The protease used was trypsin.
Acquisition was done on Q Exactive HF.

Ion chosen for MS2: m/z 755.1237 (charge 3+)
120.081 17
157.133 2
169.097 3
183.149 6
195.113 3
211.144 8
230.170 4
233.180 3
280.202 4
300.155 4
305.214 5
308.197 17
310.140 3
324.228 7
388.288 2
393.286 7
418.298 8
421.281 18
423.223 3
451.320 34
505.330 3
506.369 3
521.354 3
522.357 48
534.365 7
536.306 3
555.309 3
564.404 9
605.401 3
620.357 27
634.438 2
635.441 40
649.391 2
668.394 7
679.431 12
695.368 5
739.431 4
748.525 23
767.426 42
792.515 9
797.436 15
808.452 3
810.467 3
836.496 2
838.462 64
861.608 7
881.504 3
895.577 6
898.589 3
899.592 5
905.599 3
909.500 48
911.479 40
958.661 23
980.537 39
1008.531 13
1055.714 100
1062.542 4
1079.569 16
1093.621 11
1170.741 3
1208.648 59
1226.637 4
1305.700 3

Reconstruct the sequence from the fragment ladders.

Charge 3+ and m/z 755.1237 put the neutral mass of the precursor at 2262.349 Da.

From the C-terminus, the y series, with water plus one proton (19.018) as its origin:
y1 451.320: +432.302 = K(+304.21)
y2 522.357: +71.037 = A
y3 635.441: +113.084 = L/I
y4 748.525: +113.084 = L/I
y5 861.608: +113.083 = L/I
y6 958.661: +97.053 = P
y7 1055.714: +97.053 = P
y8 1170.741: +115.027 = D
MH+ exceeds the last y ion by 1092.62, corresponding to an open gap

The b ions, taken from the N-terminus, build up from a proton (1.007):
b1 418.298: +417.291 = L/I with the terminal +304.21
b2 505.330: +87.032 = S
b3 620.357: +115.027 = D
b4 767.426: +147.069 = F
b5 838.462: +71.036 = A
b6 909.500: +71.038 = A
b7 980.537: +71.037 = A
b8 1093.621: +113.084 = L/I
b9 1208.648: +115.027 = D
b10 1305.700: +97.052 = P

The peptide in the match is [TMTpro]-LSDFAAALDPPLLIAK[TMTpro], at 2262.348 Da by calculation. Note that the steps do not separate L from I.

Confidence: confident, 99%
Peak identities: y1+ at 451.320, y2+ at 522.357, y3+ at 635.441, y4+ at 748.525, y5+ at 861.608, y6+ at 958.661, y7+ at 1055.714, y8+ at 1170.741, b1+ at 418.298, b2+ at 505.330, b3+ at 620.357, b4+ at 767.426, b5+ at 838.462, b6+ at 909.500, b7+ at 980.537, b8+ at 1093.621, b9+ at 1208.648, b10+ at 1305.700, a4+ at 739.431, a5+ at 810.467, a6+ at 881.504, internal PL-CO at 183.149, internal PP at 195.113, internal PL at 211.144, internal ALD at 300.155, internal PPL at 308.197, internal DPP at 310.140, internal PLL at 324.228, internal PPLL at 421.281, internal LDPP at 423.223, internal PPLLI at 534.365, internal PPLLIA at 605.401, imm(F) at 120.081, intact tag at 305.214